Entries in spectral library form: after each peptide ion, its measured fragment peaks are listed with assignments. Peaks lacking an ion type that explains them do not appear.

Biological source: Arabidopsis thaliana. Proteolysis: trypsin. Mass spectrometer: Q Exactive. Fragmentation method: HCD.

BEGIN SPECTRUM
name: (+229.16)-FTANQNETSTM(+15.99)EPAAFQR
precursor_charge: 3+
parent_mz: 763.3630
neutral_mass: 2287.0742
mass/charge | relative abundance [%] | assignment
----- | ----- | -----
169.097 | 5 | int PA
175.118 | 24 | y1
226.083 | 14 | int NE-H2O
230.168 | 34 | whole tag
240.134 | 9 | int PAA
243.107 | 8 | int NQ
244.091 | 8 | int NE
249.091 | 9 | int TM(+15.99)
286.149 | 6 | y2-NH3
303.178 | 14 | y2
345.193 | 5 | y6^2
377.238 | 14 | b1
378.130 | 7 | int TM(+15.99)E
450.240 | 9 | y3
460.273 | 8 | b2-H2O
478.286 | 27 | b2
521.280 | 6 | y4
531.311 | 7 | b3-H2O
549.322 | 38 | b3
592.322 | 11 | y5
635.362 | 6 | a4
663.363 | 47 | b4
672.345 | 12 | y6-NH3
689.369 | 100 | y6
791.424 | 35 | b5
800.406 | 7 | y7-H2O
818.412 | 25 | y7
901.448 | 18 | y8-CH4SO
905.466 | 19 | b6
1002.498 | 13 | y9-CH4SO
1003.514 | 8 | y9-CH4SO isotope
1034.518 | 13 | b7
1089.535 | 20 | y10-CH4SO
1135.563 | 8 | b8
1190.569 | 18 | y11-CH4SO
1894.828 | 5 | y17-NH3
END SPECTRUM
Estimated confidence: secure, 99%

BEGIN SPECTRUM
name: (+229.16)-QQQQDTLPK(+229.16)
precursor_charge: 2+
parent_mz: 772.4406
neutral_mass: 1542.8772
mass/charge | relative abundance [%] | assignment
----- | ----- | -----
230.168 | 60 | whole tag
330.234 | 11 | a1
358.227 | 26 | b1
376.272 | 20 | y1
473.327 | 100 | y2
486.283 | 12 | b2
614.349 | 13 | b3
687.459 | 18 | y4
763.927 | 19 | precursor-NH3^2
857.430 | 34 | b5
958.473 | 28 | b6
1071.555 | 27 | b7
END SPECTRUM
Estimated confidence: secure, 99%